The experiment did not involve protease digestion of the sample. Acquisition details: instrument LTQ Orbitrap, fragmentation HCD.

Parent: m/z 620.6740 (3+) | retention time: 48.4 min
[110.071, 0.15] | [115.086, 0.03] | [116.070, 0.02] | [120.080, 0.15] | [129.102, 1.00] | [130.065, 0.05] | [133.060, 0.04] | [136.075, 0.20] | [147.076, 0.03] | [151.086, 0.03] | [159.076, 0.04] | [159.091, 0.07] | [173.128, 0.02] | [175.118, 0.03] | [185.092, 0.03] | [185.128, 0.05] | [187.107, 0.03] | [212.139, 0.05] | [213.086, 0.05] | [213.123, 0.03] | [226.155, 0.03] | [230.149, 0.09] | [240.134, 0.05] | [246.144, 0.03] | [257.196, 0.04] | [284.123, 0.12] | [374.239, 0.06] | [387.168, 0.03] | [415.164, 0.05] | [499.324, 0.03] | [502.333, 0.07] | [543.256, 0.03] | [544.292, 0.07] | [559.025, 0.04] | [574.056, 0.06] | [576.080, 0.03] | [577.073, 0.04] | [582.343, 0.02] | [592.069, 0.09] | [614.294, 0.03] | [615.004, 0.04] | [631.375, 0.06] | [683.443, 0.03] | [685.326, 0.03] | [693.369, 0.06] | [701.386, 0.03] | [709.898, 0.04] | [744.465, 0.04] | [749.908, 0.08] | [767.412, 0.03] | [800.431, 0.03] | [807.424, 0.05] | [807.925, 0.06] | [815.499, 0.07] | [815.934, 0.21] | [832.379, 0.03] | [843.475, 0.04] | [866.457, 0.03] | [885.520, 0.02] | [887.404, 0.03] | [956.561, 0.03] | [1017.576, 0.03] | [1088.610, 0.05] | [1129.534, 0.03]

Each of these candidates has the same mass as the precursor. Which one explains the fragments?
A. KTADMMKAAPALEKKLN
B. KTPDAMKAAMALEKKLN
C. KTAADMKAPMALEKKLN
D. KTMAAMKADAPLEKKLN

B, sequence KTPDAMKAAMALEKKLN. How many b and y ions does each candidate match? 11 for A, 14 for B, 11 for C and 10 for D.

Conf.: 0.99
Fragment assignments:
mz,ion
815.934,y15++
284.123,internal PDA
230.149,b2
502.333,y4
815.499,y7
544.292,y15+++
374.239,y3
807.925,y15-NH3++ isotope
631.375,y5
212.139,b2-H2O
1088.610,y10
807.424,y15-NH3++
415.164,internal PDAM
744.465,y6
133.060,y1
709.898,y13++
1017.576,y9
701.386,y13-NH3++
614.294,internal PDAMKA
767.412,y14++
543.256,internal PDAMK
499.324,internal LEKK
866.457,y16++
246.144,y2
213.123,b2-NH3